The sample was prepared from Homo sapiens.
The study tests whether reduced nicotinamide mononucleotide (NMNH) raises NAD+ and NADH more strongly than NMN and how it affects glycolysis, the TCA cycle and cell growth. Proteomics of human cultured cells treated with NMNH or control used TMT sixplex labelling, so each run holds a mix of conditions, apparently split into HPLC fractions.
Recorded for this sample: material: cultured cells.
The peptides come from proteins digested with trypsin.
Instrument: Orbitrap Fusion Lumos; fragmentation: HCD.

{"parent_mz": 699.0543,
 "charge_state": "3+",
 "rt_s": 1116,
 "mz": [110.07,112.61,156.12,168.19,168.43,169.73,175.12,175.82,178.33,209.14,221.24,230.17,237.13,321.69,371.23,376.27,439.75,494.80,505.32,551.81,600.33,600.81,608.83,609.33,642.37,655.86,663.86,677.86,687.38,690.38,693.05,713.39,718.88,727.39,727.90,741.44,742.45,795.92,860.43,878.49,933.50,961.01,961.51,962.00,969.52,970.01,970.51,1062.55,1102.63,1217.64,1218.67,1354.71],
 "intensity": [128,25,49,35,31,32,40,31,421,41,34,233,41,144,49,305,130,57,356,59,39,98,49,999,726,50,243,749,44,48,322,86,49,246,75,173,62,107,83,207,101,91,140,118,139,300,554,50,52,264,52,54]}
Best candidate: (tmt)-SK(tmt)GQENDHVHEK(tmt)
Match confidence: confident
Close rivals: n/a
Molecular formula: C81[13C]12H150N23[15N]3O28
Theoretical neutral mass: 2094.1427 Da
Precursor error: -0.8 ppm
Matched intensity: 66%
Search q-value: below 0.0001
Measured neutral mass: 2094.141 Da
Order not fixed by the main ion series: S1-E5
Labelled peaks: 110.07 = imm. H, 209.14 = int. HV-CO, 230.17 = whole tag, 237.13 = int. HV, 321.69 = y3^2, 371.23 = y4^2, 376.27 = y1, 439.75 = y5^2, 494.80 = b5^2, 505.32 = y2, 551.81 = b6^2, 600.33 = b7-H2O^2, 600.81 = b7-NH3^2, 609.33 = b7^2, 642.37 = y3, 677.86 = b8^2, 693.05 = precursor-H2O^3, 718.88 = b9-NH3^2, 727.39 = b9^2, 741.44 = y4, 795.92 = b10^2, 860.43 = b11^2, 878.49 = y5, 1102.63 = b6, 1217.64 = b7, 1354.71 = b8